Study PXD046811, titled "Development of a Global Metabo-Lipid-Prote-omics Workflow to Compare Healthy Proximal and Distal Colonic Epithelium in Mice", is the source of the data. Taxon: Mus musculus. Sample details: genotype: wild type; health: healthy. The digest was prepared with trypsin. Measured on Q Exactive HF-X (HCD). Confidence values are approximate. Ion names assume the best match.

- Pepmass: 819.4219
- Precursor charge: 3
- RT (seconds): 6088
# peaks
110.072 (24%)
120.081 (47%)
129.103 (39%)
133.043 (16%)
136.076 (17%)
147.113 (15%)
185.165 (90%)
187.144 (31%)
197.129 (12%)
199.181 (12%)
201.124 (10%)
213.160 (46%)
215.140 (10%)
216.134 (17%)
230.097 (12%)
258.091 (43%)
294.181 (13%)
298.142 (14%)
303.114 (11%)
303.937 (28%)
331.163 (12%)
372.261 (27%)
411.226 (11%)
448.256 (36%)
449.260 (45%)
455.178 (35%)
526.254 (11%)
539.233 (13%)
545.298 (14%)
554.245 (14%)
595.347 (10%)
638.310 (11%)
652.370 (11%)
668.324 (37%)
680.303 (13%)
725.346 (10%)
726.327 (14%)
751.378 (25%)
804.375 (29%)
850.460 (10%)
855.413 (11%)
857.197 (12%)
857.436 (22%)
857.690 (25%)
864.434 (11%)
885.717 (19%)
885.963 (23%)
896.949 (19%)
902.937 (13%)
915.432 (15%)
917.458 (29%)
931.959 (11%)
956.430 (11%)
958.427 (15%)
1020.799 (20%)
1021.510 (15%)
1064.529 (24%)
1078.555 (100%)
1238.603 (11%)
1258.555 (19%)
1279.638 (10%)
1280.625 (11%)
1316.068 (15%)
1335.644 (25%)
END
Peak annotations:
120.081	imm. F
129.103	y1-H2O
917.458	y8
804.375	y7
372.261	y3
1064.529	y9
147.113	y1
902.937	y16 2+
411.226	b4
652.370	b7
595.347	b6
1279.638	b13
ID: IPEALAGPPNDFGLFLSDDDPKK (90%)
Modifications: none
Molecular formula: C112H170N26O36
Calculated monoisotopic mass: 2455.2271 Da
Explained intensity: 19%
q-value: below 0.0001